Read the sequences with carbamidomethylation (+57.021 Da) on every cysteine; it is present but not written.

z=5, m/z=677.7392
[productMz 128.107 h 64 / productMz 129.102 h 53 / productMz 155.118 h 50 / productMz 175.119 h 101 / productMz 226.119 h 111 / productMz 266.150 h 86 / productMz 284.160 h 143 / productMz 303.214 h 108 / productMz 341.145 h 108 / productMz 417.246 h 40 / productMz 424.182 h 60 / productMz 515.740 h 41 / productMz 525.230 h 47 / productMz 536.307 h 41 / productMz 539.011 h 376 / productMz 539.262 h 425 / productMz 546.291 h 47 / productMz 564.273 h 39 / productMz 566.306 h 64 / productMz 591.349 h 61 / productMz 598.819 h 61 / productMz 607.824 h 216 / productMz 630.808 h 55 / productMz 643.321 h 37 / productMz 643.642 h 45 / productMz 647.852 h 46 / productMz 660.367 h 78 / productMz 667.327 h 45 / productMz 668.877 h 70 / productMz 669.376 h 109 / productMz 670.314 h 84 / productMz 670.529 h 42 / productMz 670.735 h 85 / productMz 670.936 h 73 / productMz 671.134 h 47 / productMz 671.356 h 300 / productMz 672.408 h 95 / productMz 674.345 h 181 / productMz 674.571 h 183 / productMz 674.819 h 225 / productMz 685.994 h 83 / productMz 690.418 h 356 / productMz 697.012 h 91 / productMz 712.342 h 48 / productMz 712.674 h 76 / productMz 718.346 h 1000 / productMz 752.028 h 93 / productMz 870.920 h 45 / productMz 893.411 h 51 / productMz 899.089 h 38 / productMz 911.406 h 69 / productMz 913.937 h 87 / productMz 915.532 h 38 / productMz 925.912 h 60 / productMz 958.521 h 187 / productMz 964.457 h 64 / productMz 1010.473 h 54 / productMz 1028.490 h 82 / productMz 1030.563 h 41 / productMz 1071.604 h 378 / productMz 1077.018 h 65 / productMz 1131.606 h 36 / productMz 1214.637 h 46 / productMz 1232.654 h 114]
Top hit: KTIFTVPQDTTPGATSNDLHHLVSVM[+15.9949]CDKR (confidence 90%)
Share of listed intensity explained: 43% | Organism: Caenorhabditis elegans | Observed mass: 3383.660 Da
Fragment annotation: 175.119 -> y1, 226.119 -> int PQ, 303.214 -> y2, 341.145 -> int PQD, 566.306 -> b10(2+), 591.349 -> b5, 607.824 -> b11-H2O(2+), 630.808 -> y10(2+), 672.408 -> b6-H2O, 685.994 -> y18(3+), 690.418 -> b6, 718.346 -> y19(3+), 752.028 -> y20(3+), 899.089 -> y24(3+), 911.406 -> y7, 913.937 -> y15(2+), 915.532 -> b8, 964.457 -> y16(2+), 1010.473 -> y8, 1028.490 -> y18(2+), 1030.563 -> b9, 1077.018 -> y19(2+), 1131.606 -> b10, 1214.637 -> b11-H2O, 1232.654 -> b11

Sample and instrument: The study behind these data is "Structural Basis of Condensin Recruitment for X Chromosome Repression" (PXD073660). Sample species: Caenorhabditis elegans. The study asks how the C. elegans dosage compensation condensin IDC is recruited to the X chromosomes and identifies SDC-3 as an adaptor binding the DPY-27 elbow. Purified recombinant condensin IDC subcomplexes and SDC-3 fragments were cross-linked with BS3 and analysed by cross-linking mass spectrometry to support cryo-EM structural modelling. Recorded for this sample: treatment: BS3 cross-linking; dose: 0.5 mM BS3; extract: in-gel trypsin digest of cross-linked bands. The protein sample was treated with trypsin for digestion. Measurements were performed with Orbitrap Ascend as the instrument.